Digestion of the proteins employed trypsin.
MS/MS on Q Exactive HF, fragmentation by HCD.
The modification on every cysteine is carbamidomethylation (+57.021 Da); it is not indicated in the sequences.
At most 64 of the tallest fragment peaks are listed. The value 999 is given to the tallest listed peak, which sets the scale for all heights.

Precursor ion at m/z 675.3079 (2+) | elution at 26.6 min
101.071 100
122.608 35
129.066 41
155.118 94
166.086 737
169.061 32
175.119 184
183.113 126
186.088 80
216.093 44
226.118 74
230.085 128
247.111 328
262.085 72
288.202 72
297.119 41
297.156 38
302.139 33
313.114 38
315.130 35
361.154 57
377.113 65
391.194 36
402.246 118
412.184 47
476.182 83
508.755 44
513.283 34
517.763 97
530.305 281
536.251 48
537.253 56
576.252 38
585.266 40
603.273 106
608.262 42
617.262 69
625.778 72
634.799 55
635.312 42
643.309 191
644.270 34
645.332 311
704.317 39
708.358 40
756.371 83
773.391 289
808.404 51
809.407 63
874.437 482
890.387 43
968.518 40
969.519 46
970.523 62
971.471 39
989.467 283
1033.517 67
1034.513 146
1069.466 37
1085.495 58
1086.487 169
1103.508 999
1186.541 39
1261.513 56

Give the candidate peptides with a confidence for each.
VM[Oxidation]NDTQDQNIR
How sure: 0.99

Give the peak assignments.
101.071 (imm Q), 175.119 (y1), 183.113 (b2-64), 247.111 (b2), 262.085 (internal-M[Oxidation]N), 288.202 (y2), 297.156 (b3-64), 361.154 (b3), 377.113 (internal-M[Oxidation]ND), 402.246 (y3), 412.184 (b4-64), 476.182 (b4), 513.283 (y4-17), 530.305 (y4), 617.262 (y10-17(2+)), 625.778 (y10(2+)), 643.309 (precursor-64(2+)), 645.332 (y5), 756.371 (y6-17), 773.391 (y6), 874.437 (y7), 989.467 (y8), 1085.495 (y9-18), 1086.487 (y9-17), 1103.508 (y9), 1186.541 (y10-64)

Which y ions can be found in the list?
y1, y2, y3, y4, y5, y6, y7, y8, y9 and y10.

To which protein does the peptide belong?
YhcH/YjgK/YiaL family protein (PBR_1061, D8DSU2), residues 190 to 200.

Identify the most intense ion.
The ion observed at m/z 1103.508 is y9. It represents the last 9 residues (NDTQDQNIR), charge 1+.

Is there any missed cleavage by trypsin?
None present.